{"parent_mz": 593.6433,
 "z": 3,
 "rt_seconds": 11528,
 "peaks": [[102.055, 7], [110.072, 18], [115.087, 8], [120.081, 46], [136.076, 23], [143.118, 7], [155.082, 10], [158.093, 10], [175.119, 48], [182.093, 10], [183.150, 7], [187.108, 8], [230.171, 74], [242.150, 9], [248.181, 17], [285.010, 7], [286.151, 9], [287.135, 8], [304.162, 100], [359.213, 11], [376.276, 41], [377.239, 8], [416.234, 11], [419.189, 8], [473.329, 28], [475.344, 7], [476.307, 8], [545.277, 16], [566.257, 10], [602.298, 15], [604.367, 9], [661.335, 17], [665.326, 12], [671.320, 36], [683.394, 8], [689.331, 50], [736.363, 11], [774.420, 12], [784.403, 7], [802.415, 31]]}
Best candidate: (tmt)-EGEGSLIQAVFDER
How sure: 0.99
Lower-ranked matches: none close
Modified residues: a TMT 6/10/11-plex tag on the N-terminus; Molecular formula: C74[13C]4H124N19[15N]O27; Monoisotopic mass: 1777.9049 Da; Explained intensity: 71%; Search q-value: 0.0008
Fragment ions:
| m/z | ion |
|---|---|
| 175.119 | y1 +R |
| 304.162 | y2 +E |
| 419.189 | y3 +D |
| 566.257 | y4 +F |
| 665.326 | y5 +V |
| 736.363 | y6 +A |
| 359.213 | b1 +(tmt)-E |
| 416.234 | b2 +G |
| 545.277 | b3 +E |
| 602.298 | b4 +G |
| 689.331 | b5 +S |
| 802.415 | b6 +L |
| 158.093 | y1-NH3 |
| 286.151 | y2-H2O |
| 287.135 | y2-NH3 |
| 671.320 | b5-H2O |
| 784.403 | b6-H2O |
| 661.335 | a5 |
| 774.420 | a6 |
| 242.150 | internal-IQ |
| 102.055 | immonium E |
| 120.081 | immonium F |
| 230.171 | whole tag |

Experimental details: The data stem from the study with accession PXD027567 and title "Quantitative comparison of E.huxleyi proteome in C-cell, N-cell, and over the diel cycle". Sample species: Emiliania huxleyi. Proteins were cut into peptides with trypsin. The mass spectrometer used was Q Exactive HF, with HCD as the fragmentation method.